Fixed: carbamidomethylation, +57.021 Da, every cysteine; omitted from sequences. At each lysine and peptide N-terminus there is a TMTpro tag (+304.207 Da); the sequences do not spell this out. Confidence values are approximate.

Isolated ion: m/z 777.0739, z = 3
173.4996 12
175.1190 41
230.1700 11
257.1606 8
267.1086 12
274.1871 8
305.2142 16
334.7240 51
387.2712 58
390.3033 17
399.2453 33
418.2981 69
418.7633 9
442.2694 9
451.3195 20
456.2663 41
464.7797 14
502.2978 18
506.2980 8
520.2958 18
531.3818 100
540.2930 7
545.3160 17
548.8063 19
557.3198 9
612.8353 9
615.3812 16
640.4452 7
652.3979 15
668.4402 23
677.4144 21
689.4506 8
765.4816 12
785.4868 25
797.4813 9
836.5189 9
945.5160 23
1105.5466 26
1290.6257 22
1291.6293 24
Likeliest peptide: LIHENQGQCCGLIDLVR - 99%
Modifications: only the fixed ones
Elemental formula: C92[13C]7H166N28[15N]2O30S2
Monoisotopic mass: 2328.2003 Da
Share of listed intensity explained: 80%
Bonds covered: 15 of 16
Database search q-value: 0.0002
Protein match: Spectrin repeat containing nuclear envelope protein 1 (Syne1, A0ABK0LEP2)
Location: 2061-2077
Taxon: Rattus norvegicus
Residues whose order the peaks leave open: G11-L12
Annotated peaks: {"175.1190": "y1", "257.1606": "y2-NH3", "267.1086": "int. HE", "274.1871": "y2", "305.2142": "tag ion", "334.7240": "b3++", "387.2712": "y3", "390.3033": "a1", "399.2453": "b4++", "418.2981": "b1", "456.2663": "b5++", "502.2978": "y4", "520.2958": "b6++", "531.3818": "b2", "540.2930": "b7-NH3++", "548.8063": "b7++", "612.8353": "b8++", "615.3812": "y5", "640.4452": "a3", "668.4402": "b3", "785.4868": "y7", "797.4813": "b4", "945.5160": "y8", "1105.5466": "y9", "1290.6257": "y11", "1291.6293": "y11 isotope"}
Another precursor seems to contribute: YIAIASTTVETAEPEK [z=3] - y1 451.3195, b3 652.3979, y3 677.4144, b4 765.4816, b5 836.5189

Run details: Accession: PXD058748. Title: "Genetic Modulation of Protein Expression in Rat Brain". The sample was taken from Rattus norvegicus. Sample conditions: material: whole brain. The digest was prepared with trypsin. For these measurements the instrument was Orbitrap Fusion and fragmentation was done by HCD.